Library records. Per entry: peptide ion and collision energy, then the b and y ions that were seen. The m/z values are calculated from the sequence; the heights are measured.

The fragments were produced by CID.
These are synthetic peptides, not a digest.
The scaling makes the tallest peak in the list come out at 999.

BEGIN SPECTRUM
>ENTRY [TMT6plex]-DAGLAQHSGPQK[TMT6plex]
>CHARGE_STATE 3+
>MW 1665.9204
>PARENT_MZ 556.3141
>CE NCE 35
        mass       Height   Annotation
======================================
     301.197          180       y(3)²⁺
     345.197           70         b(1)
     373.224          100       y(5)²⁺
     376.276          180         y(1)
     416.234           20         b(2)
     441.753          300       y(6)²⁺
     461.751          589       b(7)²⁺
     473.256           60         b(3)
     504.334          100         y(2)
     505.267          979       b(8)²⁺
     533.778          220       b(9)²⁺
     541.301           50       y(8)²⁺
     582.304           20      b(10)²⁺
     586.340          200         b(4)
     601.387          509         y(3)
     626.354           10      y(10)²⁺
     646.333          100      b(11)²⁺
     657.377          250         b(5)
     658.409          999         y(4)
     661.873           80      y(11)²⁺
     745.441          679         y(5)
     785.435          809         b(6)
     882.500           50         y(6)
     922.494          100         b(7)
END SPECTRUM

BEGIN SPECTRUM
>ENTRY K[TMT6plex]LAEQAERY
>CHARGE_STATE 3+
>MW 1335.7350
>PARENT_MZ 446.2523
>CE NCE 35
        mass       Height   Annotation
======================================
     182.081          110         y(1)
     236.178           20       b(2)²⁺
     269.635           20       y(4)²⁺
     271.697          140       b(3)²⁺
     333.664          220       y(5)²⁺
     336.218          350       b(4)²⁺
     338.182          130         y(2)
     398.185          210       y(6)²⁺
     400.247          659       b(5)²⁺
     433.704          200       y(7)²⁺
     435.766          999       b(6)²⁺
     467.225          440         y(3)
     471.349          430         b(2)
     490.246           20       y(8)²⁺
     500.287          110       b(7)²⁺
     538.262          519         y(4)
     542.386          360         b(3)
     578.338          539       b(8)²⁺
     666.321          220         y(5)
     671.429          140         b(4)
     795.363           50         y(6)
     866.400           10         y(7)
END SPECTRUM

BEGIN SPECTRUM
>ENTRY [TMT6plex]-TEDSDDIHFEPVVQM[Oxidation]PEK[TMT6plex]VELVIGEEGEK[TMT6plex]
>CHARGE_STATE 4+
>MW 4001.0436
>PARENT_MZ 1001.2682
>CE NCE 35
        mass       Height   Annotation
======================================
     376.276           70         y(1)
     460.260           10         b(2)
     495.769           20       y(7)²⁺
     505.318           50         y(2)
     562.340          220         y(3)
     571.762          300       b(8)²⁺
     575.287          110         b(3)
     645.296          240       b(9)²⁺
     672.054           10      y(14)³⁺
     691.382          150         y(4)
     709.817          539      b(10)²⁺
     758.344           40      b(11)²⁺
     777.346           90         b(5)
     807.878          170      b(12)²⁺
     820.425          110         y(5)
     857.412          230      b(13)²⁺
     877.446          480         y(6)
     891.116           30      b(19)³⁺
     892.373          729         b(6)
     894.530          100      y(12)²⁺
     905.163           20      y(20)³⁺
     921.441          140      b(14)²⁺
     934.130           10      b(20)³⁺
     959.051           50      y(13)²⁺
     971.825          120      b(21)³⁺
     990.531          150         y(7)
    1005.457          549         b(7)
    1007.577          270      y(14)²⁺
    1037.566           20      y(23)³⁺
    1042.542          340      b(23)³⁺
    1043.485          430      b(16)²⁺
    1061.549           30      b(24)³⁺
    1075.909           60      y(24)³⁺
    1081.095          120      y(15)²⁺
    1089.599           80         y(8)
    1104.563          160      b(25)³⁺
    1108.007           20      b(17)²⁺
    1114.251           50      y(25)³⁺
    1142.516           90         b(8)
    1145.124          160      y(16)²⁺
    1194.658          140      y(17)²⁺
    1202.683           50         y(9)
    1209.599          170      b(28)³⁺
    1244.193           30      y(18)²⁺
    1286.636           10      b(18)²⁺
    1289.585           50         b(9)
    1292.719          999      y(19)²⁺
    1331.726           50        y(10)
    1357.240          220      y(20)²⁺
    1400.691           30      b(20)²⁺
    1418.627          140        b(10)
    1430.794          280        y(11)
    1457.233           20      b(21)²⁺
    1506.767           50      b(22)²⁺
    1713.817           10        b(13)
END SPECTRUM

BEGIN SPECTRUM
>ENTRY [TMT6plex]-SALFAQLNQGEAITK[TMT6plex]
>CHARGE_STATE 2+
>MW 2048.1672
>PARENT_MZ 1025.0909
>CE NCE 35
        mass       Height   Annotation
======================================
     317.202           60         b(1)
     376.276          150         y(1)
     388.239          220         b(2)
     477.323          350         y(2)
     501.323          410         b(3)
     590.407          160         y(3)
     601.851           30       y(9)²⁺
     648.392          470         b(4)
     661.445          370         y(4)
     701.399           10      y(11)²⁺
     719.429          390         b(5)
     790.487           80         y(5)
     847.509          999         y(6)
     960.572          410         b(7)
     975.567          160         y(7)
    1074.615          200         b(8)
    1089.610          509         y(8)
    1202.694          589         y(9)
    1259.695           50        b(10)
    1330.753          240        y(10)
    1388.737          200        b(11)
    1401.790          360        y(11)
    1459.774          150        b(12)
    1548.858          210        y(12)
    1572.858          190        b(13)
    1661.942           60        y(13)
    1673.906           80        b(14)
    1732.979           40        y(14)
END SPECTRUM

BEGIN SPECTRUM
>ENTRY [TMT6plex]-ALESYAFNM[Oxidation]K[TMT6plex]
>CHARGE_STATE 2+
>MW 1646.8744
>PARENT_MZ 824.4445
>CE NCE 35
        mass       Height   Annotation
======================================
     301.207          320         b(1)
     376.276          340         y(1)
     414.291          360         b(2)
     523.311           80         y(2)
     543.334          999         b(3)
     553.281           20       y(7)²⁺
     630.366          350         b(4)
     637.354          290         y(3)
     674.344           20       y(9)²⁺
     784.422          679         y(4)
     855.460          360         y(5)
     864.466          579         b(6)
    1011.535          440         b(7)
    1018.523          230         y(6)
    1105.555          679         y(7)
    1125.578          250         b(8)
    1234.598          300         y(8)
    1272.613          120         b(9)
    1347.682          200         y(9)
END SPECTRUM

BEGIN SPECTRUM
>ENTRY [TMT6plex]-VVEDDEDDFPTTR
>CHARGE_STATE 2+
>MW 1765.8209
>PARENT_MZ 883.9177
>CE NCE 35
        mass       Height   Annotation
======================================
     329.239           80         b(1)
     428.307           50         b(2)
     474.267           50         y(4)
     490.720           10       y(8)²⁺
     557.350           80         b(3)
     621.336          999         y(5)
     672.377          210         b(4)
     719.802           10      y(12)²⁺
     736.362          210         y(6)
     787.404          250         b(5)
     851.389           40         y(7)
     916.446           50         b(6)
     980.432          150         y(8)
    1031.473          240         b(7)
    1095.459          130         y(9)
    1146.500          809         b(8)
    1210.486           50        y(10)
    1293.568          100         b(9)
    1339.528           50        y(11)
    1438.597           80        y(12)
    1592.717           20        b(12)
END SPECTRUM

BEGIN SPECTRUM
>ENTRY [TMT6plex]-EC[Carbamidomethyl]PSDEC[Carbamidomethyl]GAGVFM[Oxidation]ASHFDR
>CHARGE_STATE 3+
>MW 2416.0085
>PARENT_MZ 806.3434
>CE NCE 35
        mass       Height   Annotation
======================================
     287.640           50       y(4)²⁺
     290.146           60         y(2)
     331.156           60       y(5)²⁺
     359.213          170         b(1)
     366.675           50       y(6)²⁺
     437.214          290         y(3)
     513.727          280       y(8)²⁺
     519.243          619         b(2)
     563.261          150       y(9)²⁺
     574.273          430         y(4)
     591.772          330      y(10)²⁺
     616.296           80         b(3)
     627.290          160      y(11)²⁺
     655.801          210      y(12)²⁺
     661.305          490         y(5)
     703.328          330         b(4)
     732.342          579         y(6)
     735.816          240      y(13)²⁺
     800.338          100      y(14)²⁺
     818.355          599         b(5)
     857.851           40      y(15)²⁺
     879.378          390         y(7)
     901.367           40      y(16)²⁺
     947.398          420         b(6)
     949.893          110      y(17)²⁺
     990.908          140      b(16)²⁺
    1026.446          999         y(8)
    1029.909           90      y(18)²⁺
    1064.442          160      b(17)²⁺
    1107.428          180         b(7)
    1121.956          819      b(18)²⁺
    1125.515          110         y(9)
    1164.450          260         b(8)
    1182.536          370        y(10)
    1235.487          390         b(9)
    1253.573           70        y(11)
    1292.508          290        b(10)
    1310.595          110        y(12)
    1391.577          250        b(11)
    1470.625           30        y(13)
    1538.645           70        b(12)
    1756.718           20        b(14)
    1843.750           20        b(15)
END SPECTRUM

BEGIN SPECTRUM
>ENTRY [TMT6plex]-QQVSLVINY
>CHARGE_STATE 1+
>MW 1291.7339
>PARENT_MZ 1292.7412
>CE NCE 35
        mass       Height   Annotation
======================================
     486.287          110         b(2)
     585.356          190         b(3)
     672.388          240         b(4)
     785.472          490         b(5)
     884.540          999         b(6)
     997.624          669         b(7)
    1111.667          380         b(8)
END SPECTRUM

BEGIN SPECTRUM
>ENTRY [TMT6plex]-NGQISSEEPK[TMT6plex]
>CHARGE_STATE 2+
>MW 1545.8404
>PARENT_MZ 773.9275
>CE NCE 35
        mass       Height   Annotation
======================================
     344.213           80         b(1)
     376.276          140         y(1)
     401.235           60         b(2)
     473.328          999         y(2)
     529.293          360         b(3)
     602.371          140         y(3)
     642.377          240         b(4)
     729.409          170         b(5)
     731.414          110         y(4)
     816.441           60         b(6)
     818.446          130         y(5)
     905.478          340         y(6)
     945.484          310         b(7)
    1018.562          150         y(7)
    1074.526          699         b(8)
    1146.620           20         y(8)
    1171.579           10         b(9)
    1203.642           90         y(9)
END SPECTRUM

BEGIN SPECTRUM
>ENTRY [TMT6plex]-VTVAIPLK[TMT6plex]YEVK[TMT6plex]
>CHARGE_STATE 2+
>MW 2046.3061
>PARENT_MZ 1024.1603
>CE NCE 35
        mass       Height   Annotation
======================================
     329.239           70         b(1)
     376.276           70         y(1)
     430.286          160         b(2)
     475.344           70         y(2)
     529.355          210         b(3)
     600.392          589         b(4)
     604.387           30         y(3)
     640.939           20       b(8)²⁺
     667.926          120       y(7)²⁺
     713.476          370         b(5)
     722.471           10       b(9)²⁺
     724.468           50       y(8)²⁺
     759.987           40       y(9)²⁺
     767.450           90         y(4)
     786.992           80      b(10)²⁺
     809.521           20      y(10)²⁺
     810.529           20         b(6)
     836.526           50      b(11)²⁺
     860.045          150      y(11)²⁺
     923.613           40         b(7)
    1124.708           70         y(5)
    1237.792           30         y(6)
    1280.871           40         b(8)
    1334.845          999         y(7)
    1443.934           20         b(9)
    1447.929          130         y(8)
    1518.966          130         y(9)
    1572.977           40        b(10)
    1618.034           40        y(10)
    1672.045           40        b(11)
    1719.082           80        y(11)
END SPECTRUM

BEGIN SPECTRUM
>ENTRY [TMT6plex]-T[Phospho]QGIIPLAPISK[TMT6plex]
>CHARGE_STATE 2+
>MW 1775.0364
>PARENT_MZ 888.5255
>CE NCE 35
        mass       Height   Annotation
======================================
     376.276           50         y(1)
     411.184           80         b(1)
     463.308           90         y(2)
     539.243           20         b(2)
     596.264           50         b(3)
     673.445          609         y(4)
     709.348          340         b(4)
     744.482          260         y(5)
     822.432          649         b(5)
     857.566           30         y(6)
     954.619          999         y(7)
    1032.569          100         b(7)
    1067.703          340         y(8)
    1103.606          150         b(8)
    1180.787           40         y(9)
    1237.808          100        y(10)
    1313.743           20        b(10)
    1365.867          110        y(11)
END SPECTRUM

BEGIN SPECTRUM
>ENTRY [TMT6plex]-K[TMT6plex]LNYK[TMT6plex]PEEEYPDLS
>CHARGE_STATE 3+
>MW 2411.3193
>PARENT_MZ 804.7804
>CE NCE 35
        mass       Height   Annotation
======================================
     431.214           89         y(4)
     594.277           44         y(5)
     667.942          355       b(5)²⁺
     780.990           67       b(7)²⁺
     845.511           67       b(8)²⁺
     910.032          466       b(9)²⁺
     977.618          178         b(4)
     991.564          999      b(10)²⁺
    1078.458           44         y(9)
    1097.604          133      b(12)²⁺
END SPECTRUM

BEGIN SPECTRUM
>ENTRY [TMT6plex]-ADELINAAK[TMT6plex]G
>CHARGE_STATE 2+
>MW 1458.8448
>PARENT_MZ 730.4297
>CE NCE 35
        mass       Height   Annotation
======================================
     301.207          240         b(1)
     416.234          949         b(2)
     433.297          310         y(2)
     458.295           10       y(7)²⁺
     504.334          380         y(3)
     545.277          759         b(3)
     575.371          350         y(4)
     658.361          849         b(4)
     689.414          869         y(5)
     692.914          999       b(9)²⁺
     771.445          609         b(5)
     802.498          609         y(6)
     885.488          400         b(6)
     915.582          480         y(7)
     956.525          410         b(7)
    1027.562          390         b(8)
    1044.625          879         y(8)
    1159.652          260         y(9)
END SPECTRUM